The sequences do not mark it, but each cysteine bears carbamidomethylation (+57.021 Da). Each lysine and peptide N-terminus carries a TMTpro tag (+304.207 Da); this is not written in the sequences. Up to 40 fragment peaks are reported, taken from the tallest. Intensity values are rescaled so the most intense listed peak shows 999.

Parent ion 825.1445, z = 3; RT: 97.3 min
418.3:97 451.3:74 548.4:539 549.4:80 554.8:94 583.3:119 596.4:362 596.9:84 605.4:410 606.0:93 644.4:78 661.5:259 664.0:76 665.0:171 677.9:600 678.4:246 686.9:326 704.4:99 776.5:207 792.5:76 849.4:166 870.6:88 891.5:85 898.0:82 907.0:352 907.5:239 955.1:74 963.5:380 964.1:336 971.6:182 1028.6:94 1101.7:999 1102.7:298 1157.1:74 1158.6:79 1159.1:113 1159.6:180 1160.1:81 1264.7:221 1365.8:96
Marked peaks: 451.3 y1+, 548.4 y2+, 661.5 y3+, 776.5 y4+, 891.5 y5+, 1101.7 y7+, 1264.7 y8+, 1365.8 y9+, 1028.6 y15++, 418.3 b1+, 644.4 b3+, 870.6 b5+, 971.6 b6+, 554.8 b7++, 605.4 b8++, 686.9 b9++, 849.4 b12++, 907.0 b13++, 963.5 b14++, 596.4 b8-H2O++, 677.9 b9-H2O++, 898.0 b13-H2O++, 549.4 y2+ isotope, 1102.7 y7+ isotope
Top candidate: LPELLTHTYPLDDLPK - 99%
Molecular formula: C103[13C]14H187N21[15N]4O32
Calculated mass: 2472.4125 Da
Cleavages seen: 12 of 15
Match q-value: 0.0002
Protein: Putative Zinc-containing dehydrogenase (KY5_6962, A0A291QJI8)

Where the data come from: The sample was prepared from Streptomyces formicae. Sample conditions: material: whole-cell biomass; medium: SFM agar; time: 5 days growth. Proteins were digested with trypsin. Tandem mass spectra were obtained on Orbitrap Eclipse by means of CID fragmentation. Fragment masses are of low resolution, good to about 0.5 m/z.